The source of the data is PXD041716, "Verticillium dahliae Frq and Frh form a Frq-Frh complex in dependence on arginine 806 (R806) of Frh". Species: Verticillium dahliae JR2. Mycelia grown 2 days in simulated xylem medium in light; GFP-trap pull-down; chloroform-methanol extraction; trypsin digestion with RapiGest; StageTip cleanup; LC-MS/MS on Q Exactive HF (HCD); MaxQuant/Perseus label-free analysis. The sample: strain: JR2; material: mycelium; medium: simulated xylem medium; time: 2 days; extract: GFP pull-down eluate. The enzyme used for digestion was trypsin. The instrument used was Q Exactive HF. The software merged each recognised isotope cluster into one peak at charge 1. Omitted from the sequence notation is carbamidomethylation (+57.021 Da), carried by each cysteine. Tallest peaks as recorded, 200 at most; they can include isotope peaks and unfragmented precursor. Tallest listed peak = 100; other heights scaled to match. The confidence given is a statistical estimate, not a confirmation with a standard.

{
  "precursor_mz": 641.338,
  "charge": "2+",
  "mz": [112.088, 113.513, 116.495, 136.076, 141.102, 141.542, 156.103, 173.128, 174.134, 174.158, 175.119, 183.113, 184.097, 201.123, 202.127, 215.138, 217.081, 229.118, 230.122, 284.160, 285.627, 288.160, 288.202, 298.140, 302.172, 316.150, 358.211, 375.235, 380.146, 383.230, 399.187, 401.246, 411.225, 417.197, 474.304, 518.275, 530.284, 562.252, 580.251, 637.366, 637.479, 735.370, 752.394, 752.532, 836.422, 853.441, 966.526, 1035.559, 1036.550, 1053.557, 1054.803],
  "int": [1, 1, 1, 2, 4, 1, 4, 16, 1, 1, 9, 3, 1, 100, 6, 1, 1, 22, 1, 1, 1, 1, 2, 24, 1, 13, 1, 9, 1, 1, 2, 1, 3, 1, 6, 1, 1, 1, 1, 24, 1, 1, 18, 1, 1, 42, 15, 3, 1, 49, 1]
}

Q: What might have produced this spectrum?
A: DISLTDYVSLR (confident, 99%)

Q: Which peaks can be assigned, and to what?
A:
112.09 imm(R-NH3)
136.08 imm(Y)
175.12 y1
201.12 a2
202.13 a2 13C
215.14 int. LT
217.08 int. TD
229.12 b2
230.12 b2 13C
284.16 int. SLT-H2O
288.20 y2
298.14 b3-H2O
302.17 int. SLT
316.15 b3
358.21 y3-NH3
375.24 y3
380.15 int. TDY
411.23 b4-H2O
417.20 int. SLTD
474.30 y4
518.28 y9-H2O²⁺
530.28 b5
637.37 y5
735.37 y6-NH3
752.39 y6
836.42 y7-NH3
853.44 y7
966.53 y8
1053.56 y9

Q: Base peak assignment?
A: m/z 201.123 is assigned as a2, that is, the first 2 residues (DI), charge 1+, minus CO.